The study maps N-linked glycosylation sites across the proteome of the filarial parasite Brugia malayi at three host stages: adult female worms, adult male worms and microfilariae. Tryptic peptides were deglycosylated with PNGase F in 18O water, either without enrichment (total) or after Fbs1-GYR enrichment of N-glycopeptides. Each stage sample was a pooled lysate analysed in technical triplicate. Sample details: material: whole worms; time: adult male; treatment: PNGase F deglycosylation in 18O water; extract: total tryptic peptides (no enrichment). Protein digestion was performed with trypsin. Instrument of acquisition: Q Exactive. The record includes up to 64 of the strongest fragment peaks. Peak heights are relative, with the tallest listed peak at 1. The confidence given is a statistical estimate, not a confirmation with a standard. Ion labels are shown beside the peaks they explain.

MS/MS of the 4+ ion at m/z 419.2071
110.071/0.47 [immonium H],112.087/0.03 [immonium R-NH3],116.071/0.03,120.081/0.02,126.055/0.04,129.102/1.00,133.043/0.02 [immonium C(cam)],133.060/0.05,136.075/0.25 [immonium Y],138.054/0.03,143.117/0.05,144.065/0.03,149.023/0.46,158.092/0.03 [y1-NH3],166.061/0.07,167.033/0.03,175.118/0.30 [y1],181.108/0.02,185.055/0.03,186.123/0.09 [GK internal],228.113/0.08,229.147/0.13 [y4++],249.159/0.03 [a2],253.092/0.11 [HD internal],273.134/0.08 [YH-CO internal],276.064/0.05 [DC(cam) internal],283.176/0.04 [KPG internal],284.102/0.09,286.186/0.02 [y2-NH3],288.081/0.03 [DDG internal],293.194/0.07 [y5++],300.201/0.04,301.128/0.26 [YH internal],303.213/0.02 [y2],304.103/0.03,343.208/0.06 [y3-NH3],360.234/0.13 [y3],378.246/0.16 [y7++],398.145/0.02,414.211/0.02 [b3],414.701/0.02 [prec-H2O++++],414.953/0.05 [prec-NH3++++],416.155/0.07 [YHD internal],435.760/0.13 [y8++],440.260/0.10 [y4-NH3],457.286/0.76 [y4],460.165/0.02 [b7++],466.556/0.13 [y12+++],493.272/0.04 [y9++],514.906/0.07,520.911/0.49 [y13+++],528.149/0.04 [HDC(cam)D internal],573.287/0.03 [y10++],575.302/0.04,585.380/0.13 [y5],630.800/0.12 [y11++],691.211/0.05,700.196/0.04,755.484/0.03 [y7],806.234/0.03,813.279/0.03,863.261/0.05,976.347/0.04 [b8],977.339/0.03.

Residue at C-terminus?
R = arginine.

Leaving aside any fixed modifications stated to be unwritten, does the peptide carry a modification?
Yes. Modification(s): carbamidomethylation on C5.

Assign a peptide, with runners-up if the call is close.
IYHDC(cam)DDGIKPGKR
Match probability: 0.99

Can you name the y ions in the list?
y1, y2, y3, y4, y5, y7, y8, y9, y10, y11, y12 and y13.

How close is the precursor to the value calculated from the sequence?
Since the calculated m/z is 419.2071, the error works out to +0.1 ppm.